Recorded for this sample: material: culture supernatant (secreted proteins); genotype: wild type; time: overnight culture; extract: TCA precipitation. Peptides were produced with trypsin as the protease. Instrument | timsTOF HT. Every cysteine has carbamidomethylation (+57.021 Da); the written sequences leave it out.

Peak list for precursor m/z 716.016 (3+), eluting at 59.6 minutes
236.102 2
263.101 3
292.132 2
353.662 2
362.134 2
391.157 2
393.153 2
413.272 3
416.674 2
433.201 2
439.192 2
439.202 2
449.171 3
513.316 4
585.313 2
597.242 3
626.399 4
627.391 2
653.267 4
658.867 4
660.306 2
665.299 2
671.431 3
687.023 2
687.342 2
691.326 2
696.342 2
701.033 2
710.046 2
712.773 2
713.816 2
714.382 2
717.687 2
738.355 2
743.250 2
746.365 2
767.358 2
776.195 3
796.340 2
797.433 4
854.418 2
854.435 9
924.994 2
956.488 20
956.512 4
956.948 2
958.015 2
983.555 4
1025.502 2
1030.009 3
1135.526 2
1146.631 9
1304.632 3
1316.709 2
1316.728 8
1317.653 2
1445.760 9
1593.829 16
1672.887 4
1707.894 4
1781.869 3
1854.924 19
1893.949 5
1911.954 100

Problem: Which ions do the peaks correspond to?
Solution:
| m/z | ion |
|---|---|
| 513.32 | y4 |
| 626.40 | y5 +I |
| 983.56 | y8 +DEI |
| 1146.63 | y9 +Y |
| 1316.73 | y11 +GI |
| 658.87 | y11^2 |
| 1445.76 | y12 +E |
| 854.44 | y14^2 +DF |
| 1854.92 | y15 +F |
| 1911.95 | y16 +G |
| 956.49 | y16^2 |
| 1030.01 | y17^2 +F |
| 292.13 | b3 +SFG |
| 439.20 | b4 +F |
| 714.38 | y12-18^2 |
| 1893.95 | y16-18 |
| 449.17 | internal DFEG |

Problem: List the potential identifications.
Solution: SFGFDFEGIYDEIITHKK
Probability correct: 90%